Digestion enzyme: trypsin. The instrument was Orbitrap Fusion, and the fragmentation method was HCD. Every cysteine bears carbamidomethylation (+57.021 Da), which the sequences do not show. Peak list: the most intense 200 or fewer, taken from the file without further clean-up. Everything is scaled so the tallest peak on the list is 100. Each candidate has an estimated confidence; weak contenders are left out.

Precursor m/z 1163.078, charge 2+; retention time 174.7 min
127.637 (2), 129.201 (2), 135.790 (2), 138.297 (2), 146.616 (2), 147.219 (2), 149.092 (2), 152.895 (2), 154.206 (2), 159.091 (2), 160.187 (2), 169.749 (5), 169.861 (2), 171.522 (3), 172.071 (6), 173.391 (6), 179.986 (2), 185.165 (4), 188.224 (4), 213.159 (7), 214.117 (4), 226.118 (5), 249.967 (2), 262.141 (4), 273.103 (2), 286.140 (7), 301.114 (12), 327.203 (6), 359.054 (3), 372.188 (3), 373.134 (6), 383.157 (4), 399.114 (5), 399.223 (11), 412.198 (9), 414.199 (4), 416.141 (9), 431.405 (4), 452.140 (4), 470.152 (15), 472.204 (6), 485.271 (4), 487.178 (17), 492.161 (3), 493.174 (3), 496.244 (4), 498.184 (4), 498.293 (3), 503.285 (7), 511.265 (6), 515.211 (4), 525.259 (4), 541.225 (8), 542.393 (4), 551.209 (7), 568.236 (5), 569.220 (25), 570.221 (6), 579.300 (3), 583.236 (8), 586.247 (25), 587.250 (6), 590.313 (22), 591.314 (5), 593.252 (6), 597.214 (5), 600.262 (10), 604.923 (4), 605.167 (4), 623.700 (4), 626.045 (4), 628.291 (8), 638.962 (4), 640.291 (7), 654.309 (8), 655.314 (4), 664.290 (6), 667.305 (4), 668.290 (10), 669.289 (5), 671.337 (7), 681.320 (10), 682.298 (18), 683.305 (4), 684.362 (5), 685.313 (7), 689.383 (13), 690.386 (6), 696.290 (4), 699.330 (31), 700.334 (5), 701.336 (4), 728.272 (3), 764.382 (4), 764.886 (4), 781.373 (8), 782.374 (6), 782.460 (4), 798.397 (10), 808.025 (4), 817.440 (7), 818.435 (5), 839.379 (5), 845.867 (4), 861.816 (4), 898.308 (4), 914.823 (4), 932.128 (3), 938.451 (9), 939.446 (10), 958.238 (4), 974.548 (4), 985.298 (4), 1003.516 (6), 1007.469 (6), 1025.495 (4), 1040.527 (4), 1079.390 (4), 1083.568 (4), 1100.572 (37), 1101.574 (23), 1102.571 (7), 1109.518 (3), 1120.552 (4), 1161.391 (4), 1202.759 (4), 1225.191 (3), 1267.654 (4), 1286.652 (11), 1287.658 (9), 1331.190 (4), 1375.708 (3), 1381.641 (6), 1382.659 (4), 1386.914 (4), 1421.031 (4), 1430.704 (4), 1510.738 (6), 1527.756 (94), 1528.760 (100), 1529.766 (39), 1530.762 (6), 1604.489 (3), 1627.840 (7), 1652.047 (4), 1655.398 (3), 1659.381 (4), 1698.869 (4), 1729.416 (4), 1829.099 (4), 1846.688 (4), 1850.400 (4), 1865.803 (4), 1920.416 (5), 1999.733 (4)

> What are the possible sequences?
IVNGEDAVPGSWPWQVSLQDK - high, 99%

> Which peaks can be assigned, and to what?
ion	m/z
y13 13C	1528.760
y13	1527.756
y13 13C2	1529.766
y9	1100.572
b7	699.330
y9 13C	1101.574
y5	590.313
b7-NH3	682.298
y6	689.383
int NGE	301.114
y10	1286.652
b7-H2O	681.320
b8	798.397
int NGED	416.141
y10 13C	1287.658
int PWQ	412.198
b6	628.291
b8-NH3	781.373
y7	817.440
b2	213.159
a7	671.337
y9 13C2	1102.571
int DAV	286.140
y4	503.285
b3	327.203
y6 13C	690.386
y13 13C3	1530.762
y8	1003.516
y13-NH3	1510.738
int PWQV	511.265
int GEDA	373.134
b8-NH3 13C	782.374
b7 13C	700.334
y5 13C	591.314
b7-NH3 13C	683.305
y13++ 13C	764.886
y13++	764.382
b7 13C2	701.336
a2	185.165
y2	262.141
b5-NH3	496.244
y4-H2O	485.271
y12	1430.704
y3-H2O	372.188
imm(W)	159.091

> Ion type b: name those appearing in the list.
b2, b3, b6, b7 and b8.